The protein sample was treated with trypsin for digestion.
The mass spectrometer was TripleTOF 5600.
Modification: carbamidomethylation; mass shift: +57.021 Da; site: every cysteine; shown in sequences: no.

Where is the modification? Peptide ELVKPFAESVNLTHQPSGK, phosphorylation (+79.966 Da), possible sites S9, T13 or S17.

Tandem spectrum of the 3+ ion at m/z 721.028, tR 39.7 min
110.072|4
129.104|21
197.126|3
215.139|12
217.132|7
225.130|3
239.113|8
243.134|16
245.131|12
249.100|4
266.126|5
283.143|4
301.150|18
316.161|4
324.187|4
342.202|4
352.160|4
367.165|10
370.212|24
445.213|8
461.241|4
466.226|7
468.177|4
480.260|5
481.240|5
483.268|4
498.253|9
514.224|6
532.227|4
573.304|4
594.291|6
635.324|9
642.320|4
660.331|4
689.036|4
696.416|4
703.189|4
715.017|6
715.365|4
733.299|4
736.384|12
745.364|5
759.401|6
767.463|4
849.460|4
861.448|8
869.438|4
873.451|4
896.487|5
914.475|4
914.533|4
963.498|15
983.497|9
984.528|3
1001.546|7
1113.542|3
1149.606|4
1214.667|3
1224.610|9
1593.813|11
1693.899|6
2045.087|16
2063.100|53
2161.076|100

The ions y4+ at 468.177, y6+ at 733.299 and b15+ at 1693.899 fit S17 and not T13. S17 fits y4+ at 468.177, b9+ at 1001.546 and b15+ at 1693.899; the alternative, S9, fails to. Assigned site S17: ELVKPFAESVNLTHQPS(ph)GK.

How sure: very high
Labelled peaks: 468.177 [y4+], 733.299 [y6+], 243.134 [b2+], 342.202 [b3+], 1001.546 [b9+], 1693.899 [b15+], 370.212 [y4-H3PO4+], 635.324 [y6-H3PO4+], 736.384 [y7-H3PO4+], 849.460 [y8-H3PO4+], 963.498 [y9-H3PO4+], 1149.606 [y11-H3PO4+], 1593.813 [y15-H3PO4+], 861.448 [y16-H3PO4++], 324.187 [b3-H2O+], 696.416 [b6-H2O+], 896.487 [b8-H2O+], 215.139 [a2+], 715.017 [p-H2O+++], 715.365 [p-NH3+++], 2161.076 [p+], 283.143 [int. SVN-H2O], 301.150 [int. SVN], 480.260 [int. LTHQ], 110.072 [H immonium]